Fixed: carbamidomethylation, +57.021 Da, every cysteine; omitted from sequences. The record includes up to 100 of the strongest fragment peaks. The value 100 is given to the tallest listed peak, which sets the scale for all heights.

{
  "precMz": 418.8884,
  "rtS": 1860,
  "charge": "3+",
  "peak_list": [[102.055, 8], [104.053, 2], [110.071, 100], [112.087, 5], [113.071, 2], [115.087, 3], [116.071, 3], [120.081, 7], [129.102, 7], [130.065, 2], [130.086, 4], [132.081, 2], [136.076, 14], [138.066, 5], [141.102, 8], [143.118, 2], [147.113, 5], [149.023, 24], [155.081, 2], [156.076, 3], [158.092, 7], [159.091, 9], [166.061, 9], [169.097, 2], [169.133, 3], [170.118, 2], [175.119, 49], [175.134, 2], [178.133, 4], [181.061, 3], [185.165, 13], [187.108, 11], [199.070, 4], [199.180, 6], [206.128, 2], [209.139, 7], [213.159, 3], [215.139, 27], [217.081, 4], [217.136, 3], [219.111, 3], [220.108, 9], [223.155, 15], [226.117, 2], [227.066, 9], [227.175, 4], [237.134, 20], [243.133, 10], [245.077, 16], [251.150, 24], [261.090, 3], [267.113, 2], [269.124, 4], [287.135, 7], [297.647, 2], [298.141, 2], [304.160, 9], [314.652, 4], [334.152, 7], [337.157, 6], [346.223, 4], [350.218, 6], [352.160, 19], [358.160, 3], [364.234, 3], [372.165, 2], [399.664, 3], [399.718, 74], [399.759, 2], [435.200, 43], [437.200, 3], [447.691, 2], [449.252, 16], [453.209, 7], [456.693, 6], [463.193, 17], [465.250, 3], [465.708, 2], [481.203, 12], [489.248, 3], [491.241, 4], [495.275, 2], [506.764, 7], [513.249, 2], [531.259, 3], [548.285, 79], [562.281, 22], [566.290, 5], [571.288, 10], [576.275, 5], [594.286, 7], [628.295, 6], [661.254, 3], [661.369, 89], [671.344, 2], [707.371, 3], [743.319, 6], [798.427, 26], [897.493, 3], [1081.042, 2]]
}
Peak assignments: y(1) +R = 175.119, y(2) +E = 304.160, y(3) +M = 435.200, y(4) +L = 548.285, y(5) +L = 661.369, y(6) +H = 798.427, y(6)(2+) = 399.718, y(7) +V = 897.493, y(7)(2+) = 449.252, y(8)(2+) +D = 506.764, y(9)(2+) +E = 571.288, b(2) +IE = 243.133, b(3) +D = 358.160, b(5) +VH = 594.286, b(5)(2+) = 297.647, b(6) +L = 707.371, y(1)-17 = 158.092, y(2)-17 = 287.135, y(4)-17 = 531.259, y(9)-18(2+) = 562.281, b(5)-18 = 576.275, a(2) = 215.139, a(5) = 566.290, internal LL-28 = 199.180, internal VH-28 = 209.139, internal ED-28 = 217.081, internal HL-28 = 223.155, internal ED-18 = 227.066, internal LL = 227.175, internal VH = 237.134, internal ED = 245.077, internal HL = 251.150, internal ME = 261.090, internal VHL = 350.218, internal DVH = 352.160, internal HLL = 364.234, internal EDVH = 481.203, internal HLLM = 495.275, immonium E = 102.055, immonium M = 104.053, immonium H = 110.071, immonium R-17 = 112.087
Matches: {"IEDVHLLMER": 0.99}
PTMs: none
Elemental formula: C54H91N15O17S
Theoretical neutral mass: 1253.6438 Da
Explained intensity: 73%
Cleavages seen: 9 of 9
Protein match: Ectonucleotide pyrophosphatase/phosphodiesterase family member 2 (enpp2l, A0ABM3E2E4)
Protein positions: 437-446
Protein's organism: Salmo salar
Neutral mass: 1253.643 Da
Residues whose order the peaks leave open: none

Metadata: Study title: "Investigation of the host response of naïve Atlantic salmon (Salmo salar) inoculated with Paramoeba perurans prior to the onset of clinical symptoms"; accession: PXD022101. Sample organism: Salmo salar. Protein cleavage by trypsin. Instrument and fragmentation method: Q Exactive, HCD.